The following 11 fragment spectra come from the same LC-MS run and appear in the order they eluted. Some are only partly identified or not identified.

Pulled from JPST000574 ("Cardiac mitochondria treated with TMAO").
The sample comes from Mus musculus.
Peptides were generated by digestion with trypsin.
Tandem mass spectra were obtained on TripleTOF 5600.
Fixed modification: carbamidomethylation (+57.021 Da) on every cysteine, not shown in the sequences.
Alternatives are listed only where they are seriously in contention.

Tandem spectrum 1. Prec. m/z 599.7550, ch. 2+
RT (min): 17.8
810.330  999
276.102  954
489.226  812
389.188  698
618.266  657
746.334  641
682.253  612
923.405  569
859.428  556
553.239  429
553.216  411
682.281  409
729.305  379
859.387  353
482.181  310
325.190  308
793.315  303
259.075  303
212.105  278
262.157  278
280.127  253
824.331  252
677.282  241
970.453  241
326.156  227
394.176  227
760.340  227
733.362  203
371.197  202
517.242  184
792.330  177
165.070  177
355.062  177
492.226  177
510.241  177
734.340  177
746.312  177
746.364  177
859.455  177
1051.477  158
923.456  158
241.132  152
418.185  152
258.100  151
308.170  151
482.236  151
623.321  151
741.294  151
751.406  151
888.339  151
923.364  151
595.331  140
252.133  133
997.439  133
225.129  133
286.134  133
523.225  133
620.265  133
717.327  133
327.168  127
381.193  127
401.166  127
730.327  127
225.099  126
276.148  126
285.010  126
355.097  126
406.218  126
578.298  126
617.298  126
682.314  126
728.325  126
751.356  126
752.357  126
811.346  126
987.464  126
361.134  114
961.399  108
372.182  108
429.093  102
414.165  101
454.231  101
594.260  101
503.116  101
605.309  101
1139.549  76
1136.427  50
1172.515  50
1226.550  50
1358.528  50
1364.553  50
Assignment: M[Oxidation]QLQEACM[Oxidation]R (prob. 99%)
Precursor mass error: +1.2 ppm | Protein match: Tripartite motif-containing protein 72 (Trim72, Q1XH17) | Residues: 138-146
Marked peaks: 212.11 b2-CH4SO, 259.08 b2-NH3, 276.10 b2, 325.19 b3-CH4SO, 389.19 b3, 418.19 y3-CH4SO, 482.18 y3, 489.23 y4-CH4SO, 517.24 b4, 553.22 y4, 618.27 y5-CH4SO, 682.25 y5, 717.33 b6, 810.33 y6, 923.41 y7, 987.46 y8-CH4SO, 1051.48 y8

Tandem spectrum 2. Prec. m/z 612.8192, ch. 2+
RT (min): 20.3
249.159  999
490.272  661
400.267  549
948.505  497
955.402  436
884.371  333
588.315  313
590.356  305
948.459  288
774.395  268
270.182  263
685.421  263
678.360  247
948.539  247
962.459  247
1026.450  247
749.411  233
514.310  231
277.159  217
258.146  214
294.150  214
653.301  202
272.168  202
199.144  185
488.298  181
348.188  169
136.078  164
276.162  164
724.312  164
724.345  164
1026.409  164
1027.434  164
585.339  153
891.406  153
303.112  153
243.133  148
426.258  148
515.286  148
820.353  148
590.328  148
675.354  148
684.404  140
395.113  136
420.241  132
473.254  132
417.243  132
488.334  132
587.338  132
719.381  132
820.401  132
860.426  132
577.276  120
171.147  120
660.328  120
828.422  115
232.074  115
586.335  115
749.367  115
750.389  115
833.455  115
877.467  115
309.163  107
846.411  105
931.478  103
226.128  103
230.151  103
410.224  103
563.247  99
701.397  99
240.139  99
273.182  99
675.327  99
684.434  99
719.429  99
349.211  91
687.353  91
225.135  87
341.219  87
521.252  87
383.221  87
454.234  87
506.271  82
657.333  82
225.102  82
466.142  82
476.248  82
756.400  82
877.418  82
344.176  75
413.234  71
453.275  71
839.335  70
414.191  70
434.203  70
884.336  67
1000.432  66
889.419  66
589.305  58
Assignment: YIAQAYDKPR (prob. 99%)
Precursor mass error: -4.9 ppm | Protein match: Heat shock protein 75 kDa, mitochondrial (Trap1, Q9CQN1) | Residues: 319-328
Marked peaks: 136.08 immonium Y, 249.16 a2, 272.17 y2, 277.16 b2, 348.19 b3, 400.27 y3, 434.20 internal AQAY, 476.25 b4, 515.29 y4, 678.36 y5, 860.43 y7-NH3, 877.47 y7, 931.48 y8-NH3, 948.51 y8

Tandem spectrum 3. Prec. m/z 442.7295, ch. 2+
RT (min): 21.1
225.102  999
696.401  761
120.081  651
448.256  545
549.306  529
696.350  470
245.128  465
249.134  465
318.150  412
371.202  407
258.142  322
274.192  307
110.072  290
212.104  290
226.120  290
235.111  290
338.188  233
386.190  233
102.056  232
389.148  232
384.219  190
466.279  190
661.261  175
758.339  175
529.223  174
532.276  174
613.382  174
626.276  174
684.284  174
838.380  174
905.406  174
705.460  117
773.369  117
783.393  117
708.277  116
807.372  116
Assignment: TSFTSVSR (prob. 60%)
Marked peaks: 120.08 immonium F, 245.13 y2-NH3, 318.15 b3-H2O, 448.26 y4, 532.28 y5-NH3, 549.31 y5, 783.39 y7

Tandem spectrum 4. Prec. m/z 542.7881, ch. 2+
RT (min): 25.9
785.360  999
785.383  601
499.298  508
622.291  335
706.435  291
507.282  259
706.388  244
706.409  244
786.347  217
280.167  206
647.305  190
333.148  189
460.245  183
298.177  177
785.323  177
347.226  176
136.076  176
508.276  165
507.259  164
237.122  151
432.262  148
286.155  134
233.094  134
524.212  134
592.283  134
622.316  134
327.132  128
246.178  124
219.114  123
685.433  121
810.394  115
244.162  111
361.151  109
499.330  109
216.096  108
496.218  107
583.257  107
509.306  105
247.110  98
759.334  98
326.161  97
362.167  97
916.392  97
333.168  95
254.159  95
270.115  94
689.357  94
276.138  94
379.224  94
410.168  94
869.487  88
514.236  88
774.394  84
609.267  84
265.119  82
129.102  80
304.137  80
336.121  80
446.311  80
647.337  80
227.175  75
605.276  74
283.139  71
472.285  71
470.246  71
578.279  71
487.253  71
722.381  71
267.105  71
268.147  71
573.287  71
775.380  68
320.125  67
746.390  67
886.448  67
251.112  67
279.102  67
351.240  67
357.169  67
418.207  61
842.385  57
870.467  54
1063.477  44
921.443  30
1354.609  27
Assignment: GGTYYPVTVK (prob. 60%)
Marked peaks: 129.10 y1-H2O, 136.08 immonium Y, 216.10 b3, 246.18 y2, 347.23 y3, 361.15 b4-H2O, 524.21 b5-H2O, 706.41 y6

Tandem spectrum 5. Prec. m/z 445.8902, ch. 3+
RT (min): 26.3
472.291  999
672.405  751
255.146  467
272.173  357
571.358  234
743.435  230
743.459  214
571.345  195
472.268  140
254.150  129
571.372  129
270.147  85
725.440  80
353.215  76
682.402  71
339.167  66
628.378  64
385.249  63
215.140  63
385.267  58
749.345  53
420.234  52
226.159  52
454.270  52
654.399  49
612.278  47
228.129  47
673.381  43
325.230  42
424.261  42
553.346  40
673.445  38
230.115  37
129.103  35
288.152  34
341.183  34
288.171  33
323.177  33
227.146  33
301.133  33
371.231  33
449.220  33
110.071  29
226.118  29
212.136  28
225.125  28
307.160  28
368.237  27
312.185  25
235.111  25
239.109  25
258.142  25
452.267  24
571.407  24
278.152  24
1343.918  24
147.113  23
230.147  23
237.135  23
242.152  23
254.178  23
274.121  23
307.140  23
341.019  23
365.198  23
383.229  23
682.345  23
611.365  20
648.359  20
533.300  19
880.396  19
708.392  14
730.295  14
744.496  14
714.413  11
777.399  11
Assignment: LTGAIMHYGNMK (prob. 90%)
Precursor mass error: +0.9 ppm | Protein match: Myosin-6 (Myh6, Q02566) | Residues: 353-364
Marked peaks: 110.07 immonium H, 129.10 y1-H2O, 147.11 y1, 215.14 b2, 254.15 b3-H2O, 278.15 y2, 449.22 y4, 612.28 y5, 749.35 y6, 880.40 y7

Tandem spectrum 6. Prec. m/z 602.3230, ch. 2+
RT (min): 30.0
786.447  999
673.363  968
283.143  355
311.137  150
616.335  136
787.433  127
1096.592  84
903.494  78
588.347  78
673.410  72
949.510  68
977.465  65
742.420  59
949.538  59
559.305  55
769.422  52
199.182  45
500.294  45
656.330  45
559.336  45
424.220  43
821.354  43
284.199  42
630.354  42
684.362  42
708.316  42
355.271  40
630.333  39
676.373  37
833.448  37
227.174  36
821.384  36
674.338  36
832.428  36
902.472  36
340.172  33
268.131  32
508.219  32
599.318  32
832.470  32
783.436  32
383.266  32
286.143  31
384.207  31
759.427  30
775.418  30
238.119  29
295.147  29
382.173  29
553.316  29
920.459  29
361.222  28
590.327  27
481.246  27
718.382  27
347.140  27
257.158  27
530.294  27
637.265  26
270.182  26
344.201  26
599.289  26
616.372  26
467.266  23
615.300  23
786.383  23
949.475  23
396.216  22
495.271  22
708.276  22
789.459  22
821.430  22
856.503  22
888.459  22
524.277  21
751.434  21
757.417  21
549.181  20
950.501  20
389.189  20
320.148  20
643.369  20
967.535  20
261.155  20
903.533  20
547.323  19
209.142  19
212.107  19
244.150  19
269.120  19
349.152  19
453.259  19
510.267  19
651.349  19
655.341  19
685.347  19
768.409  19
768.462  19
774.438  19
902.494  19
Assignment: LLGVLAESCGGK (prob. 90%)
Precursor mass error: -1.2 ppm | Protein match: Threonine--tRNA ligase, mitochondrial (Tars2, Q3UQ84) | Residues: 600-611
Marked peaks: 199.18 a2, 227.17 b2, 261.16 y3, 284.20 b3, 355.27 a4, 383.27 b4, 508.22 y5, 637.27 y6, 821.38 y8, 920.46 y9, 977.47 y10

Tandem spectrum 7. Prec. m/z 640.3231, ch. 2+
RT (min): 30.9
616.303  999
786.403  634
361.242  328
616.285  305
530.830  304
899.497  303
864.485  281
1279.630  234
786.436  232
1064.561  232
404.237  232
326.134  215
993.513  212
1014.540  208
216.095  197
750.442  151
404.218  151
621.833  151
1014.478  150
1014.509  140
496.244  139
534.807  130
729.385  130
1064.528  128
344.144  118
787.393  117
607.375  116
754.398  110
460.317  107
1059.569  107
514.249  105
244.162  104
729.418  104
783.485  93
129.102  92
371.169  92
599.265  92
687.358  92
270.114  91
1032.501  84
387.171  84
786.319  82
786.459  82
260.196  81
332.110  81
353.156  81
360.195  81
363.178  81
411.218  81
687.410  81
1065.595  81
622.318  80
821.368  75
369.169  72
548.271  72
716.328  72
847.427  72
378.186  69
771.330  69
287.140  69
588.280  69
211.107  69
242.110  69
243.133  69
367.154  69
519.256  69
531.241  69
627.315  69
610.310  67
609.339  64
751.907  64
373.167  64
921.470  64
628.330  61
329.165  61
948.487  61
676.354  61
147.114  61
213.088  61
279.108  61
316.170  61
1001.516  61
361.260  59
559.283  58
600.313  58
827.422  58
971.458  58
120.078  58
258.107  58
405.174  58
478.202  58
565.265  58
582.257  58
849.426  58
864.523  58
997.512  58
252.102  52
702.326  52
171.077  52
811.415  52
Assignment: unassigned

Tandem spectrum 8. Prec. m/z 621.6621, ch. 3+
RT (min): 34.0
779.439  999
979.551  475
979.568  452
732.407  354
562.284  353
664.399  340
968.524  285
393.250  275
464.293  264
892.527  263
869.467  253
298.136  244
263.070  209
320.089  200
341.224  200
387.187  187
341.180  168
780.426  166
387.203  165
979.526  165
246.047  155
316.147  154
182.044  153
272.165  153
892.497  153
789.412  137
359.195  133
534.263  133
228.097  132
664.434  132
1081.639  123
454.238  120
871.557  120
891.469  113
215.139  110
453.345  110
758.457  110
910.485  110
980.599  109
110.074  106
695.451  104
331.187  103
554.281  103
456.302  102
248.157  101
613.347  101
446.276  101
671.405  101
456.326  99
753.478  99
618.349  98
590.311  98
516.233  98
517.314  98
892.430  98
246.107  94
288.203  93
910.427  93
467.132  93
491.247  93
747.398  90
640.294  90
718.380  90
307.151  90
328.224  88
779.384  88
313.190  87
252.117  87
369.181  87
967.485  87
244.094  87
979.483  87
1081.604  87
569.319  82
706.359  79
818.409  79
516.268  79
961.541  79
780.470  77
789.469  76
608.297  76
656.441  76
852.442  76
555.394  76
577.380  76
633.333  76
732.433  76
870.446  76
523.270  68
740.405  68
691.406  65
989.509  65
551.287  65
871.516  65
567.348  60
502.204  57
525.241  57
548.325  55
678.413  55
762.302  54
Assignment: not identified

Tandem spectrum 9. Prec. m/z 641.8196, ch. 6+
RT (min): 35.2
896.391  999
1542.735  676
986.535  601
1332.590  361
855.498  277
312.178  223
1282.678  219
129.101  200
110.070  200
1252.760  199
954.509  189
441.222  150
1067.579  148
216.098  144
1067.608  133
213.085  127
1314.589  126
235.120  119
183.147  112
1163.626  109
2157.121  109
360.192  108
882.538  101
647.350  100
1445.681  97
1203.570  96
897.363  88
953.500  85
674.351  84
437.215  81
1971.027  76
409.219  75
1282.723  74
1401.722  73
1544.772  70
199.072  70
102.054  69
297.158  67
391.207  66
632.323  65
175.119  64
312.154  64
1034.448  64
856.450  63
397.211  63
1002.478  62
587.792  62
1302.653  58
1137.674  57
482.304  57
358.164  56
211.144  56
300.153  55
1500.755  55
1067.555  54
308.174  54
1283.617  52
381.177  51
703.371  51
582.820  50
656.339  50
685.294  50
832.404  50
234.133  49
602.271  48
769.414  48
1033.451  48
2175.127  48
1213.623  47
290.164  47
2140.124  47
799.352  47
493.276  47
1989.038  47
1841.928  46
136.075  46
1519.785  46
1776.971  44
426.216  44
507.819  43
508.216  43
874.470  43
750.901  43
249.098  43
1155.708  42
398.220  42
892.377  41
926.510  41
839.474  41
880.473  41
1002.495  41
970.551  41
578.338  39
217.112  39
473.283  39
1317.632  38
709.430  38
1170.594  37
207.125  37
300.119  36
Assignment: EGKPVYISLPHFLHASPDVSEPIEGLHPNEDEHR (prob. 90%)
Precursor mass error: -1.8 ppm | Protein match: Platelet glycoprotein 4 (Cd36, Q08857) | Residues: 335-368
Marked peaks: 102.05 a1, 110.07 immonium H, 136.08 immonium Y, 175.12 y1, 207.13 internal PH-CO, 211.14 internal LP, 235.12 internal PH, 297.16 b3-H2O, 300.12 internal SPD, 308.17 internal GLH, 312.15 internal PDV, 312.18 y2, 360.19 internal PVY, 397.21 internal PIEG, 398.22 internal HFL, 409.22 internal LHAS, 437.22 internal EGLH, 441.22 y3, 493.28 b5-H2O, 508.22 y8-H2O²⁺, 602.27 y10²⁺, 647.35 internal PIEGLH, 656.34 b6-H2O, 674.35 b6, 685.29 y5, 703.37 internal PHFLHA, 769.41 b7-H2O, 856.45 b8-H2O, 874.47 b8, 880.47 b16-NH3²⁺, 896.39 y7, 1033.45 y8, 1067.58 b10-NH3, 1203.57 y10, 1314.59 y11-H2O, 1332.59 y11, 1445.68 y12, 1542.74 y13, 1776.97 b16, 1971.03 b18-H2O, 1989.04 b18, 2157.12 b20-H2O, 2175.13 b20

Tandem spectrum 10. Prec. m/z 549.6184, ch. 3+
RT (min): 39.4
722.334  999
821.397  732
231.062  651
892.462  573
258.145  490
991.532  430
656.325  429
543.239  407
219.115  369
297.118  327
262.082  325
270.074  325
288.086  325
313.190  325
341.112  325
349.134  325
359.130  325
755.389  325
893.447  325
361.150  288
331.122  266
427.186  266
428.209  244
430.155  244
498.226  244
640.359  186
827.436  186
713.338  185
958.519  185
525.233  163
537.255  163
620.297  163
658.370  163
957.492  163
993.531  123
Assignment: DDGAAILVAVSNM[Oxidation]VQK (prob. 90%)
Precursor mass error: -0.7 ppm | Protein match: NADH-ubiquinone oxidoreductase 75 kDa subunit, mitochondrial (Ndufs1, Q91VD9) | Residues: 484-499
Marked peaks: 231.06 b2, 258.15 y2-NH3, 270.07 b3-H2O, 288.09 b3, 313.19 internal GAAI, 341.11 b4-H2O, 430.16 b5, 525.23 b6-H2O, 543.24 b6, 656.33 b7, 755.39 b8, 892.46 y8, 991.53 y9

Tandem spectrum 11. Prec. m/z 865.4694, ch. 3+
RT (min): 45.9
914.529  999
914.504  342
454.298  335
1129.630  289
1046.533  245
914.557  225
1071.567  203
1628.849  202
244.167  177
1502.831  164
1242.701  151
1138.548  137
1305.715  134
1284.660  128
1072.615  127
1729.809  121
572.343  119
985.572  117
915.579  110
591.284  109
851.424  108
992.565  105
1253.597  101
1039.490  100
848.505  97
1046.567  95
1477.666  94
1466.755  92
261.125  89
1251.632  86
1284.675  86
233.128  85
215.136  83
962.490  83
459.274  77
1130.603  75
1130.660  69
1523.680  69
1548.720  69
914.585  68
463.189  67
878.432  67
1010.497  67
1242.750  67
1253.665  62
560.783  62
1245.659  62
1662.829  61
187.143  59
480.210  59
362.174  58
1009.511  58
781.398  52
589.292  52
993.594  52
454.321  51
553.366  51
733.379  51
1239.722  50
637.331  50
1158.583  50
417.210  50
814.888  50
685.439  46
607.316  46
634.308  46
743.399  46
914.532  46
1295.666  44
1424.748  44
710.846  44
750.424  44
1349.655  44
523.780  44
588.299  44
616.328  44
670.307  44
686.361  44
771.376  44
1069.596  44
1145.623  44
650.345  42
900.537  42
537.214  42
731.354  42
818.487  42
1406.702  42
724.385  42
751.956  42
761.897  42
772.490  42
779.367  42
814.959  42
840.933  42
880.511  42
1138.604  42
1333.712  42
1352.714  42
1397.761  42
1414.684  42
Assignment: TIPYSDKLFGMVLGSAPYTVPLPK (prob. 90%)
Precursor mass error: -0.1 ppm | Protein match: MICOS complex subunit Mic60 (Immt, Q8CAQ8) | Residues: 78-101
Marked peaks: 187.14 a2, 215.14 b2, 244.17 y2, 454.30 y4, 553.37 y5, 724.39 b13-H2O²⁺, 733.38 b13²⁺, 761.90 b14²⁺, 840.93 b16²⁺, 914.53 y8, 962.49 b18-NH3²⁺, 985.57 y9, 1072.62 y10, 1129.63 y11, 1242.70 y12, 1253.60 b11, 1352.71 b12, 1662.83 b16-H2O